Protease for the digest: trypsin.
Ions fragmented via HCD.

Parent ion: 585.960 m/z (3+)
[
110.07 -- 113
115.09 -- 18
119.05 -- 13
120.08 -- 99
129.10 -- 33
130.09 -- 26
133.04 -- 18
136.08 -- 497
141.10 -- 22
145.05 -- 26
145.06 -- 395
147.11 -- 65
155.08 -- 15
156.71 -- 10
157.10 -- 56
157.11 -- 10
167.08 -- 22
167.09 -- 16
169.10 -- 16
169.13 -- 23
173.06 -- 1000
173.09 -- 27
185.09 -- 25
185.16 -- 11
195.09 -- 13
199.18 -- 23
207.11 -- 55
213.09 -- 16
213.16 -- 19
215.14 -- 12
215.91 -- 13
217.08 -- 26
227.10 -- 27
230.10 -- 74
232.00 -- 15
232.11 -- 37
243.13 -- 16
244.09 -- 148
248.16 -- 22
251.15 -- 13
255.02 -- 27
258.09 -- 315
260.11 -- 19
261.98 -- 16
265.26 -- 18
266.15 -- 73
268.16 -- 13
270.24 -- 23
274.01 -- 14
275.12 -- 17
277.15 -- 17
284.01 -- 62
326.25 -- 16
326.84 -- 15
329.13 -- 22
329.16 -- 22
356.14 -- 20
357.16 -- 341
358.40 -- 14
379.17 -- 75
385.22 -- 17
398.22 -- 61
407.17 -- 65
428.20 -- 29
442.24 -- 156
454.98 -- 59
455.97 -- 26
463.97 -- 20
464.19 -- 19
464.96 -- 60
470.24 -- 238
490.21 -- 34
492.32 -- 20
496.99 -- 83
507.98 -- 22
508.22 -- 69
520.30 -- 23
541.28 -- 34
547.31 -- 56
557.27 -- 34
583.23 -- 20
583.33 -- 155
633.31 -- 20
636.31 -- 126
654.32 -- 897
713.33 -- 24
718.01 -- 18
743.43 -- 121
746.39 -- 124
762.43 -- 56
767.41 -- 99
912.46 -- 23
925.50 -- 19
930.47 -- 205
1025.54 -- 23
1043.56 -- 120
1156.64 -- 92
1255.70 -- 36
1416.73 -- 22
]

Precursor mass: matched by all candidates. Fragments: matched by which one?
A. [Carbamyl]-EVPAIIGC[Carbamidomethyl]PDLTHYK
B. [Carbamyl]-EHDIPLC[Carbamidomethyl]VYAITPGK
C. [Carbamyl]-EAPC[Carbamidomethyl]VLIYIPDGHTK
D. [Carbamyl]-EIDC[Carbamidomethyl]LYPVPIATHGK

C: [Carbamyl]-EAPC[Carbamidomethyl]VLIYIPDGHTK. Matched fragment ions of the b and y series: 2 for A, 2 for B, 14 for C and 3 for D.

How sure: 0.90
Identified fragments: 110.07 is imm(H) | 129.10 is y1-H2O | 130.09 is y1-NH3 | 133.04 is imm(C(cam)) | 136.08 is imm(Y) | 141.10 is int AP-CO | 145.06 is a1 | 147.11 is y1 | 167.09 is int GH-CO | 169.10 is int AP | 173.06 is b1 | 185.09 is int PD-CO | 185.16 is int VL-CO | 195.09 is int GH | 213.09 is int PD | 213.16 is int VL | 230.10 is int PC[Carbamidomethyl]-CO | 232.11 is int C[Carbamidomethyl]V-CO | 244.09 is b2 | 248.16 is y2 | 258.09 is int PC[Carbamidomethyl] | 260.11 is int C[Carbamidomethyl]V | 277.15 is int IY | 329.13 is int APC[Carbamidomethyl] | 357.16 is int PC[Carbamidomethyl]V | 385.22 is y3 | 407.17 is int PDGH | 428.20 is int APC[Carbamidomethyl]V | 442.24 is y4 | 470.24 is int PC[Carbamidomethyl]VL | 508.22 is int PDGHT | 557.27 is y5 | 583.33 is int PC[Carbamidomethyl]VLI | 636.31 is y6-H2O | 654.32 is y6 | 713.33 is b6 | 746.39 is int PC[Carbamidomethyl]VLIY | 767.41 is y7 | 912.46 is y8-H2O | 930.47 is y8 | 1025.54 is y9-H2O | 1043.56 is y9 | 1156.64 is y10 | 1255.70 is y11